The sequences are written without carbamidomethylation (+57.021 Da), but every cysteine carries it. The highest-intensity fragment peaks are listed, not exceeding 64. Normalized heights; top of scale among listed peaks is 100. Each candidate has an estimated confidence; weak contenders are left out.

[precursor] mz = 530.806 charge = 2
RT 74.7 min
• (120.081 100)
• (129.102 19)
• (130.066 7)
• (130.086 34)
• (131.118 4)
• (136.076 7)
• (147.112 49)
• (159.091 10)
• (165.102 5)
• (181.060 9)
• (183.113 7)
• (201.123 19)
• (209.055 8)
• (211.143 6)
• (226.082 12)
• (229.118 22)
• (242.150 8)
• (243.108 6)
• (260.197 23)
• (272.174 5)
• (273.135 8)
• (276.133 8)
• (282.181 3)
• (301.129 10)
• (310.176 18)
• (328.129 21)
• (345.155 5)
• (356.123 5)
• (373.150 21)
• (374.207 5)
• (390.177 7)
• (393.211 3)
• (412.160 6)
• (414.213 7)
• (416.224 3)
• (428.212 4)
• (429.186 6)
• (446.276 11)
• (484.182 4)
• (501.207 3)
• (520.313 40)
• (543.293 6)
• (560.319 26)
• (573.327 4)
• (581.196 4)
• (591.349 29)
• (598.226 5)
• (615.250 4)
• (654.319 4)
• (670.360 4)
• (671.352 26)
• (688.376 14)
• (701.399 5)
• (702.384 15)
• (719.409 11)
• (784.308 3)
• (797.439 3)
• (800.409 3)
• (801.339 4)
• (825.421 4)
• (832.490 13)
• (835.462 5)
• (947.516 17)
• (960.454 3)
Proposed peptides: {"LDLQAPLYK": "99%"}
Chemical formula: C50H81N11O14; Theoretical neutral mass: 1059.5964 Da; Cleavages seen: 7 of 8; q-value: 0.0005; Species: Homo sapiens; Precursor neutral mass: 1059.597 Da; Peptide ends: one end was not made by the enzyme; Residues whose order the peaks leave open: P6-L7
Labelled peaks: 129.102 (y1-H2O); 130.086 (y1-NH3); 136.076 (immonium Y); 147.112 (y1); 201.123 (a2); 229.118 (b2); 282.181 (internal APL); 310.176 (y2); 374.207 (internal PLY); 428.212 (internal DLQA); 520.313 (y4); 591.349 (y5); 702.384 (y6-NH3); 719.409 (y6); 832.490 (y7); 947.516 (y8)

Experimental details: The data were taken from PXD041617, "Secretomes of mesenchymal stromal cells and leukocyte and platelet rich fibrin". The sample was prepared from Homo sapiens. Recorded for this sample: material: L-PRF conditioned medium; extract: conditioned medium, 3 kDa ultrafiltration. The proteins underwent trypsin digestion. The instrument was LTQ Orbitrap Elite, and the fragmentation method was HCD.